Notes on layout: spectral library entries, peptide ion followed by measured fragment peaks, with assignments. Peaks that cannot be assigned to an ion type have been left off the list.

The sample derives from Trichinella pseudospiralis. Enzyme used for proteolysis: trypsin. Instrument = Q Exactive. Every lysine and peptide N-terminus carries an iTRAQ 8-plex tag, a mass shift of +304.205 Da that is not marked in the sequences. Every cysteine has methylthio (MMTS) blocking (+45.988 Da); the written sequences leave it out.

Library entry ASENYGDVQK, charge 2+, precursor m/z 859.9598
- 101.071=5 = imm Q
- 136.075=9 = imm Y
- 305.208=35 = whole tag
- 348.248=6 = a1
- 376.245=100 = b1
- 435.282=6 = a2
- 445.268=8 = b2-H2O
- 451.315=54 = y1
- 463.277=30 = b2
- 562.346=8 = y2-NH3
- 564.324=8 = a3
- 579.373=19 = y2
- 592.318=29 = b3
- 678.441=26 = y3
- 706.360=50 = b4
- 841.425=9 = a5
- 850.489=8 = y5
- 869.423=30 = b5
- 926.442=8 = b6
- 1013.541=8 = y6
- 1041.476=59 = b7
- 1140.542=16 = b8
- 1268.596=9 = b9
- 1343.683=8 = y9
Confidence in the match: 0.99

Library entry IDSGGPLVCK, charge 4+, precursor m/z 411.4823
- 226.160=10 = y1++
- 305.207=53 = whole tag
- 317.108=6 = int(DSGG)
- 390.297=6 = a1
- 418.290=55 = b1
- 451.312=58 = y1
- 533.316=38 = b2
- 600.307=84 = y2
- 659.363=5 = b4-H2O
- 677.370=14 = b4
- 699.378=10 = y3
- 716.379=27 = b5-H2O
- 734.390=100 = b5
Confidence in the match: 0.99